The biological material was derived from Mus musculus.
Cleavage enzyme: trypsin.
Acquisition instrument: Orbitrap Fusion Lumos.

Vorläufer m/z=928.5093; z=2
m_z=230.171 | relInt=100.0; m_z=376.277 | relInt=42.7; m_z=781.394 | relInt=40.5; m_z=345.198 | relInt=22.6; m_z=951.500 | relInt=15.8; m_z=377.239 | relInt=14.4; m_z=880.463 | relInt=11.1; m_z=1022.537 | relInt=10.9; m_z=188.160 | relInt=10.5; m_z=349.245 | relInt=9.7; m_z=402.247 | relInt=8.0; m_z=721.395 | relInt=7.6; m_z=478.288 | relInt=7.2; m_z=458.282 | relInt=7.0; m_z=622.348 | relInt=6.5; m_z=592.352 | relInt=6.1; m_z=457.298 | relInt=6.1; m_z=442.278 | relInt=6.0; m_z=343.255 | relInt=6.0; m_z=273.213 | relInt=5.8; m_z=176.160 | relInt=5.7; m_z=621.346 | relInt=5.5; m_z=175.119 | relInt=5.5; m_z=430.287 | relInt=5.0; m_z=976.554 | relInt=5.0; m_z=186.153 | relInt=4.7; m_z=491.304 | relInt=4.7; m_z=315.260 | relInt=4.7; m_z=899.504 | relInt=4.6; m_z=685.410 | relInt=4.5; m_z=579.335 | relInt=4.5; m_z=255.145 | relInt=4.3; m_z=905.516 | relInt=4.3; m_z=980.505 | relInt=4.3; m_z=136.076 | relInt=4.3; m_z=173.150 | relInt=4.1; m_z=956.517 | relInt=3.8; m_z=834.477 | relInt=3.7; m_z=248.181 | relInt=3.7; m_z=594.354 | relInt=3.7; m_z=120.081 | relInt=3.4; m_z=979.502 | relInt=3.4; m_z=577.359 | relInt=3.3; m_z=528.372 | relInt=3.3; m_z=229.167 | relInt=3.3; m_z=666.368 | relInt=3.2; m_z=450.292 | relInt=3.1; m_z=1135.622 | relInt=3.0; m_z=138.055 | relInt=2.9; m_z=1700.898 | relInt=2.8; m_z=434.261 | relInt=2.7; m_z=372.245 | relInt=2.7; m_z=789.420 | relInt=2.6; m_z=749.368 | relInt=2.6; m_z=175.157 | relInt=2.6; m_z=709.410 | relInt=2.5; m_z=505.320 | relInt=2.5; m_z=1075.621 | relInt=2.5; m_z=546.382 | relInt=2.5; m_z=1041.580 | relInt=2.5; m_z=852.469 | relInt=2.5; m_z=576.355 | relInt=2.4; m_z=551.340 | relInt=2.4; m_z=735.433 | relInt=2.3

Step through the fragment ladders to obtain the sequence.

At charge 2+, a precursor m/z of 928.5093 gives a neutral mass of 1855.004 Da.

y series, C-terminal residue first, counted from water plus a proton (19.018):
y1 376.277: +357.259 = K(+229.16)
y2 491.304: +115.027 = D
y3 592.352: +101.048 = T
y4 721.395: +129.043 = E
y5 834.477: +113.082 = L/I
y6 905.516: +71.039 = A
y7 976.554: +71.038 = A
y8 1075.621: +99.067 = V
The gap from the last y ion to the whole peptide (MH+) is 780.39, which corresponds to an unread stretch

Starting from a proton (1.007), the b series reads from the N-terminus:
b1 377.239: +376.232 = F with the terminal +229.16
b2 478.288: +101.049 = T
b3 579.335: +101.047 = T
b4 666.368: +87.033 = S
b5 781.394: +115.026 = D
b6 880.463: +99.069 = V
b7 951.500: +71.037 = A
b8 1022.537: +71.037 = A
b9 1135.622: +113.085 = L/I

The matched sequence, (tmt)-FTTSDVAAIETDK(tmt), has a theoretical mass of 1854.998 Da. Note that the steps do not separate L from I.

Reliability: confident
Fragment ions: y1 (376.277) | y2 (491.304) | y3 (592.352) | y4 (721.395) | y5 (834.477) | y6 (905.516) | y7 (976.554) | y8 (1075.621) | b1 (377.239) | b2 (478.288) | b3 (579.335) | b4 (666.368) | b5 (781.394) | b6 (880.463) | b7 (951.500) | b8 (1022.537) | b9 (1135.622) | a1 (349.245) | a2 (450.292) | a3 (551.340) | a6 (852.469) | Imm-F (120.081) | whole tag (230.171)